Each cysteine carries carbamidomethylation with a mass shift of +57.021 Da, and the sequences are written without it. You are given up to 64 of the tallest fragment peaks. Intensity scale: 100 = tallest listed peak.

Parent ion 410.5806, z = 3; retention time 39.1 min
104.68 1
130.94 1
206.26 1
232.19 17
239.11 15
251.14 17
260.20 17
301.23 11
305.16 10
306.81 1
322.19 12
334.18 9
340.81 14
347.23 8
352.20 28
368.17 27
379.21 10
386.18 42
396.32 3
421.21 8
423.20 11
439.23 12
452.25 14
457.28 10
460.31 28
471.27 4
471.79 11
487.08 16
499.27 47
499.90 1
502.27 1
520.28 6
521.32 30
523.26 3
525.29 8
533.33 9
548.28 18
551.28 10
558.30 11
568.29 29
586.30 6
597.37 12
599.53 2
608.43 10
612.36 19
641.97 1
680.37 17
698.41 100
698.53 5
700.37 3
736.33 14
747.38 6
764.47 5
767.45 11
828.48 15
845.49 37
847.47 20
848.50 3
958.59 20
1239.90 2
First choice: ASIIFTHISLK
Chance of being right: 99%
Modified residues: none | Molecular formula: C58H96N14O15 | Calculated monoisotopic mass: 1228.7180 Da | Error: +1.6 ppm | Backbone bonds with an ion: 7 of 10 | Residues whose order the peaks leave open: A1-I3, L10-K11
Fragment ions:
260.20 → y2
347.23 → y3
352.20 → internal THI
460.31 → y4
471.27 → y8-NH3^2+
499.27 → internal IFTH
597.37 → y5
698.41 → y6
845.49 → y7
958.59 → y8

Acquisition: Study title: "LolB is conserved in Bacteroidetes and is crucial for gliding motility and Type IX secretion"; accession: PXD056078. The sample originates from Flavobacterium johnsoniae. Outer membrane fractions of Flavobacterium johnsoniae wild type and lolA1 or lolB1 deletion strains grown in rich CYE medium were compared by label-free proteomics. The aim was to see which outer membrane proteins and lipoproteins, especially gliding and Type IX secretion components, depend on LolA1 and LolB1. For digestion, trypsin was used. Mass spectrometer used: timsTOF Pro.